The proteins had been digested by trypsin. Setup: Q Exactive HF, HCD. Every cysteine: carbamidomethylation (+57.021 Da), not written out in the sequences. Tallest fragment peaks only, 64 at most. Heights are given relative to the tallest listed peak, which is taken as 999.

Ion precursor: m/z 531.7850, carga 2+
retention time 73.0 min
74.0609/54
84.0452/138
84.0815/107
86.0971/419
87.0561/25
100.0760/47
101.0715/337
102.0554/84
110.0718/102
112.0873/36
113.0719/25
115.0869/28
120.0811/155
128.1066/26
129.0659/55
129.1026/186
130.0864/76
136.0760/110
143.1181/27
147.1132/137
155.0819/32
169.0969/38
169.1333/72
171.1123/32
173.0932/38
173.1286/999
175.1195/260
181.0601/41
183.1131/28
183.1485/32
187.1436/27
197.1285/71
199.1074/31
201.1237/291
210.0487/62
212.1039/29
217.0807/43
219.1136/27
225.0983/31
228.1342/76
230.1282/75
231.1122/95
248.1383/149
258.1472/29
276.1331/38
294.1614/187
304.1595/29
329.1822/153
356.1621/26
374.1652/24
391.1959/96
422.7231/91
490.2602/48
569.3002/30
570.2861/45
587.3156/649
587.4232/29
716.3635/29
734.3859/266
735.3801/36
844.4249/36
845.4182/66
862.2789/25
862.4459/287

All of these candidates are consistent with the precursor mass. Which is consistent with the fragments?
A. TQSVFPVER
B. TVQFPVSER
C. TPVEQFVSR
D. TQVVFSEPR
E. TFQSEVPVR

The peptide is TVQFPVSER (B).

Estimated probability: 99%
Ion assignments: {"173.13": "a2", "587.32": "y5", "101.07": "imm(Q)", "201.12": "b2", "862.45": "y7", "734.39": "y6", "175.12": "y1", "294.16": "y5^2", "120.08": "imm(F)", "329.18": "b3", "248.14": "internal QF-CO", "84.05": "imm(E-H2O)", "391.20": "y3", "422.72": "y7-H2O^2", "102.06": "imm(E)", "228.13": "internal VQ", "169.13": "internal PV-CO", "197.13": "internal PV", "845.42": "y7-NH3", "74.06": "a1", "490.26": "y4", "570.29": "y5-NH3", "217.08": "internal SE", "276.13": "internal QF", "112.09": "imm(R-NH3)", "844.42": "y7-H2O", "569.30": "y5-H2O", "304.16": "y2", "183.11": "b2-H2O", "374.17": "y3-NH3"}